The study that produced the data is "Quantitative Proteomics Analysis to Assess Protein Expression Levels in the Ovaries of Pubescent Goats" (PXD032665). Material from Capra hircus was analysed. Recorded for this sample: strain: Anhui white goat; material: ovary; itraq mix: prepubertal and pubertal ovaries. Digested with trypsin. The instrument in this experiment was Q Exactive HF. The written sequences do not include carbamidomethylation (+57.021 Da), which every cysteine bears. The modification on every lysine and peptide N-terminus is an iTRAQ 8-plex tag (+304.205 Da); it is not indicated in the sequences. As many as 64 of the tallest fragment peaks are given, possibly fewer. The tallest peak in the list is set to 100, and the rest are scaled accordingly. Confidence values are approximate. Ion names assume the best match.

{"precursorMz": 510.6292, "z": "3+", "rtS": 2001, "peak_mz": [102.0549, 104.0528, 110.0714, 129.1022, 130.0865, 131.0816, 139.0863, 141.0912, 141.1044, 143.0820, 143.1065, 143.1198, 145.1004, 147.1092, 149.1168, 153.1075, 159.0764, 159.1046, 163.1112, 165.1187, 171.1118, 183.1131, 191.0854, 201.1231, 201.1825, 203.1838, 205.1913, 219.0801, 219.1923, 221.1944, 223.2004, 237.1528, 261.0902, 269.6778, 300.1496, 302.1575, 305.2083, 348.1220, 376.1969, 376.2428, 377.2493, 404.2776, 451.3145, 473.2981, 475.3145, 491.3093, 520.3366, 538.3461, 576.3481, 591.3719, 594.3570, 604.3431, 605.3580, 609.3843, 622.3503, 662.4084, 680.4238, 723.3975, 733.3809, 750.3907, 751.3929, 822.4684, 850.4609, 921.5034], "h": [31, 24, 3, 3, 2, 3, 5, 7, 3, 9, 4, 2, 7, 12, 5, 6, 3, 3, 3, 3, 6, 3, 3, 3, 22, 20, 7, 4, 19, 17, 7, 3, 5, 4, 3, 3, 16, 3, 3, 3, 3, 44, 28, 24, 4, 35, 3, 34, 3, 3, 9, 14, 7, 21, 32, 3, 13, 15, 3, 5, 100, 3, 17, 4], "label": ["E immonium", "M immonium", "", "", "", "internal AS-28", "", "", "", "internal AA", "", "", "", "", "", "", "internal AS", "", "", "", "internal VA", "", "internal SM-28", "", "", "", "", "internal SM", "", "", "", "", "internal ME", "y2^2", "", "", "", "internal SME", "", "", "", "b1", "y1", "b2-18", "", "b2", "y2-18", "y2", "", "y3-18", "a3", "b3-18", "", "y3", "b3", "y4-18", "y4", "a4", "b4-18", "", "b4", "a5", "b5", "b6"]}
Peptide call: VSMEVAASK (0.99)
PTMs: only the fixed ones
Chemical formula: C52[13C]14H116N16[15N]2O20S
Monoisotopic mass: 1528.8744 Da
Explained intensity: 70%
Bonds covered: 8 of 8
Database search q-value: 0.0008
Neutral mass: 1528.866 Da
Order not shown by the fragments: none